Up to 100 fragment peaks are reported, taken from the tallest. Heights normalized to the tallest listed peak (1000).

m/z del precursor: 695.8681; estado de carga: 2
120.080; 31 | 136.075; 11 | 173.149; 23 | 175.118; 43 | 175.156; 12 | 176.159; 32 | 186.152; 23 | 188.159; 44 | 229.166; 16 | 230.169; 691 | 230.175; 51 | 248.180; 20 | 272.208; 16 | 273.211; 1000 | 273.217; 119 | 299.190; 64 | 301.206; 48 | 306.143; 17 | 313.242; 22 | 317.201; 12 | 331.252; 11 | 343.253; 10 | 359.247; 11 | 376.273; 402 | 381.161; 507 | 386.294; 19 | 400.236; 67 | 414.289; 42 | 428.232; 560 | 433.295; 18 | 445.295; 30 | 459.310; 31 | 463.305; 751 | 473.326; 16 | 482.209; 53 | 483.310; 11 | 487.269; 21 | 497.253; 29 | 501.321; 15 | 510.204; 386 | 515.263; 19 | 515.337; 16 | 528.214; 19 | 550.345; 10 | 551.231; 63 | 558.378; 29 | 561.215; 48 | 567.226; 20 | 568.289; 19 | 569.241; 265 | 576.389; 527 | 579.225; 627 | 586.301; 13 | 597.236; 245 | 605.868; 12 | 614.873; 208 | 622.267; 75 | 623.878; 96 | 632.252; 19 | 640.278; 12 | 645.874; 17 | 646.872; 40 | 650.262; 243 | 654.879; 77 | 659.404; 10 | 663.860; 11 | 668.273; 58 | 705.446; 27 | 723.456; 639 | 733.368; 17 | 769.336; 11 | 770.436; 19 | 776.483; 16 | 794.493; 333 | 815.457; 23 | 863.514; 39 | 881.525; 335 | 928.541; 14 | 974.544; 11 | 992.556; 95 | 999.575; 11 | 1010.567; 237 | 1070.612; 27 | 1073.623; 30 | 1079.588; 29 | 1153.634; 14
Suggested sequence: (+229.16)-C(+47.98)ESAFLSK(+229.16) (confidence 90%)
Modified residues: a TMT 6/10/11-plex tag on the N-terminus, trioxidation on C1 and a TMT 6/10/11-plex tag on K8 | Precursor error: +0.1 ppm | Explained intensity: 66% | Source protein: Large ribosomal subunit protein eL24 (RPL24, P83731) | Observed mass: 1389.722 Da | Order not shown by the fragments: none
Marked peaks: immonium F (120.080) | whole tag (230.169) | SAF internal (306.143) | y1-NH3 (359.247) | y1 (376.273) | b1 (381.161) | y2-H2O (445.295) | y2 (463.305) | a2 (482.209) | b2 (510.204) | y3-H2O (558.378) | a3 (569.241) | y3 (576.389) | b3-H2O (579.225) | b3 (597.236) | a4 (640.278) | b4-H2O (650.262) | b4 (668.273) | y4-H2O (705.446) | y4 (723.456) | y5-H2O (776.483) | y5 (794.493) | y6-H2O (863.514) | y6 (881.525) | y7-H2O (992.556) | y7 (1010.567)

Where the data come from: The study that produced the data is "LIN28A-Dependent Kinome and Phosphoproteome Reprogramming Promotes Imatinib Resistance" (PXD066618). The sample originates from Homo sapiens. Recorded for this sample: material: cells; medium: IMDM with GlutaMAX and 10% fetal bovine serum; extract: pSer/pThr phosphopeptides (Ti4+-IMAC). The proteins had been digested by trypsin. Acquired on Q Exactive Plus with HCD.